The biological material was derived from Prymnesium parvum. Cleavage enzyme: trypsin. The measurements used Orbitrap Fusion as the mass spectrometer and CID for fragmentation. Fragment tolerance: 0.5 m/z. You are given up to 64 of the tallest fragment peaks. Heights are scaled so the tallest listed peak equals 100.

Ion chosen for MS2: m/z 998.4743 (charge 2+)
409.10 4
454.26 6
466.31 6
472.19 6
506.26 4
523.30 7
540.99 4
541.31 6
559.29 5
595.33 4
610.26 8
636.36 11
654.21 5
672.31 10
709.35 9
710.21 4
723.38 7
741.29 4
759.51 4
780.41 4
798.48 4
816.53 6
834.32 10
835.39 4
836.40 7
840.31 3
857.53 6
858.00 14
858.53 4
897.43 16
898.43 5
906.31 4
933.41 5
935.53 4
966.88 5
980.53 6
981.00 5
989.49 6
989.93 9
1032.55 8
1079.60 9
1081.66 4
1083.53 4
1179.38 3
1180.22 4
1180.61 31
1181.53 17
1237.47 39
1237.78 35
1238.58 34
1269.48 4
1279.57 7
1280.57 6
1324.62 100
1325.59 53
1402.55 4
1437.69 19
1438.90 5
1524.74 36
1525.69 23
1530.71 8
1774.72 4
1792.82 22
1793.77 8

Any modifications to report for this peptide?
No, none to report.

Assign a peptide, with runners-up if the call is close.
VGDSISISGPWGMNEYVGK 99%

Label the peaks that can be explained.
* 454.26 = b5-H2O
* 466.31 = y4
* 472.19 = b5
* 541.31 = b6-H2O
* 559.29 = b6
* 595.33 = y5
* 610.26 = y11-H2O 2+
* 672.31 = b7
* 709.35 = y6
* 710.21 = y6 M+1
* 741.29 = b8-H2O
* 759.51 = b8
* 798.48 = b9-H2O
* 816.53 = b9
* 840.31 = y7
* 897.43 = y8
* 898.43 = y8 M+1
* 989.49 = precursor-H2O 2+
* 1081.66 = b11-H2O
* 1083.53 = y9
* 1180.61 = y10
* 1181.53 = y10 M+1
* 1237.47 = y11
* 1324.62 = y12
* 1325.59 = y12 M+1
* 1437.69 = y13
* 1524.74 = y14
* 1525.69 = y14 M+1
* 1530.71 = b15
* 1792.82 = b17
* 1793.77 = b17 M+1